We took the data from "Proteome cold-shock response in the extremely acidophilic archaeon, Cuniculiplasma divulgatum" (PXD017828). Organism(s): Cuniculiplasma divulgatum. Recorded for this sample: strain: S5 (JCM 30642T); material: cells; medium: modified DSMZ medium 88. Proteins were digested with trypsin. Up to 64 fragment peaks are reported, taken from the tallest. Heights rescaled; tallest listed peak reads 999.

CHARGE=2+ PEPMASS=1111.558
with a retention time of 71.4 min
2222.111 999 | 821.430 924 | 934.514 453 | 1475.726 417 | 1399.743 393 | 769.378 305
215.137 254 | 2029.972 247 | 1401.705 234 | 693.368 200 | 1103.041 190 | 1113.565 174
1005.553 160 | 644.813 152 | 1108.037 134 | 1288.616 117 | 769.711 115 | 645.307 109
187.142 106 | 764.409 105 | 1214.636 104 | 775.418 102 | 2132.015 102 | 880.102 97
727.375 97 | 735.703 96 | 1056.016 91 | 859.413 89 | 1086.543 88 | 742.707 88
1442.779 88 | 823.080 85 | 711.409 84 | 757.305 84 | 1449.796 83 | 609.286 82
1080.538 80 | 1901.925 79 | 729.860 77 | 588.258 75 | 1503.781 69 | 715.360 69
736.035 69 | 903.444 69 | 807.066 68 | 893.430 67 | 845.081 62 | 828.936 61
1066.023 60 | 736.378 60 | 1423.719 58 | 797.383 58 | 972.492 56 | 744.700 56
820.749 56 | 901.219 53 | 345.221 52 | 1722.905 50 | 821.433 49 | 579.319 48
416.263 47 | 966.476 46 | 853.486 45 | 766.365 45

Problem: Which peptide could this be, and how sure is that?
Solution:
- ITEDEISAINMAIGANYAGIR 0.99

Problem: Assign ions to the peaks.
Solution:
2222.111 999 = precursor | 821.430 924 = y8 | 934.514 453 = y9 | 1475.726 417 = ? | 1399.743 393 = ? | 769.378 305 = ?
215.137 254 = b2 | 2029.972 247 = b20-H2O | 1401.705 234 = b13 | 693.368 200 = y6 | 1103.041 190 = precursor-NH3(2+) | 1113.565 174 = ?
1005.553 160 = y10 | 644.813 152 = ? | 1108.037 134 = ? | 1288.616 117 = b12 | 769.711 115 = ? | 645.307 109 = ?
187.142 106 = a2 | 764.409 105 = y7 | 1214.636 104 = ? | 775.418 102 = ? | 2132.015 102 = ? | 880.102 97 = ?
727.375 97 = ? | 735.703 96 = ? | 1056.016 91 = ? | 859.413 89 = b8 | 1086.543 88 = b10 | 742.707 88 = ?
1442.779 88 = ? | 823.080 85 = ? | 711.409 84 = ? | 757.305 84 = ? | 1449.796 83 = ? | 609.286 82 = ?
1080.538 80 = ? | 1901.925 79 = ? | 729.860 77 = ? | 588.258 75 = b5 | 1503.781 69 = y15-H2O | 715.360 69 = ?
736.035 69 = ? | 903.444 69 = ? | 807.066 68 = ? | 893.430 67 = ? | 845.081 62 = ? | 828.936 61 = ?
1066.023 60 = ? | 736.378 60 = ? | 1423.719 58 = ? | 797.383 58 = ? | 972.492 56 = b9 | 744.700 56 = ?
820.749 56 = ? | 901.219 53 = ? | 345.221 52 = y3 | 1722.905 50 = ? | 821.433 49 = ? | 579.319 48 = y5
416.263 47 = y4 | 966.476 46 = ? | 853.486 45 = ? | 766.365 45 = ?

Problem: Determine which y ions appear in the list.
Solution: y3, y4, y5, y6, y7, y8, y9 and y10.

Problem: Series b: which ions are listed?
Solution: b2, b5, b8, b9, b10, b12 and b13.